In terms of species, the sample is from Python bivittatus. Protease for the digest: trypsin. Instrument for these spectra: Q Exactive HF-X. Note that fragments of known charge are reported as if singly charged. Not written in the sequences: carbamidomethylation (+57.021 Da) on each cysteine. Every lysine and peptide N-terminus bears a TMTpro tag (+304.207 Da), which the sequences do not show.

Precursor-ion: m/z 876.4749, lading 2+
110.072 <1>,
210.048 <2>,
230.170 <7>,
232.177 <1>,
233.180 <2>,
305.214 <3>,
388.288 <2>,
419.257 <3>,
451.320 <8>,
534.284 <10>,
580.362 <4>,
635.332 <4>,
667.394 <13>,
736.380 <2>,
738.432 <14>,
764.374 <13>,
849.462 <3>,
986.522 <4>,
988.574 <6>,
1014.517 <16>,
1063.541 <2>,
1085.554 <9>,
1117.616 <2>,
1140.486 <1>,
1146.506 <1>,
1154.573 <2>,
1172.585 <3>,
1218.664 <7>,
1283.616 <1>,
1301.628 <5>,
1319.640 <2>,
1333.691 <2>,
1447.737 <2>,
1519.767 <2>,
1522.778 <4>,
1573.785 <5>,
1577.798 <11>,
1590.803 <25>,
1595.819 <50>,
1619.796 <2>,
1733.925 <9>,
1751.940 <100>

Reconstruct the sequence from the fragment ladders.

Given a precursor m/z of 876.4749 and a charge of 2+, the neutral mass equals 1750.935 Da.

y ions, from the C-terminus, starting at water plus a proton (19.018):
y1 451.320: +432.302 = K(+304.21)
y2 580.362: +129.042 = E
y3 667.394: +87.032 = S
y4 738.432: +71.038 = A
y6 988.574: +250.142 = tentatively H + L/I, order unknown
y7 1117.616: +129.042 = E
y8 1218.664: +101.048 = T
y9 1333.691: +115.027 = D
MH+ exceeds the last y ion by 418.25, corresponding to N with the terminal +304.21

b series, N-terminal end first, starting from the mass of a proton (1.007):
b1 419.257: +418.250 = N with the terminal +304.21
b2 534.284: +115.027 = D
b3 635.332: +101.048 = T
b4 764.374: +129.042 = E
b6 1014.517: +250.143 = tentatively H + L/I, order unknown
b7 1085.554: +71.037 = A
b8 1172.585: +87.031 = S
b9 1301.628: +129.043 = E
Step from the final b ion to the whole peptide (MH+ - H2O): 432.30 = K(+304.21)

The steps fix NDTE(250.143 Da)ASEK, where a mass stands for residues that they leave open.

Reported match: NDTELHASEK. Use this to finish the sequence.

LH accounts for the 250.143 gap (calc. 250.143).
The peptide's calculated mass is 1750.935 Da.

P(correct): 99%
Fragment matches: 110.072 (imm. H), 305.214 (tag ion), 419.257 (b1), 451.320 (y1), 534.284 (b2), 580.362 (y2), 635.332 (b3), 667.394 (y3), 736.380 (a4), 738.432 (y4), 764.374 (b4), 986.522 (a6), 988.574 (y6), 1014.517 (b6), 1085.554 (b7), 1117.616 (y7), 1154.573 (b8-H2O), 1172.585 (b8), 1218.664 (y8), 1283.616 (b9-H2O), 1301.628 (b9), 1333.691 (y9), 1751.940 (parent)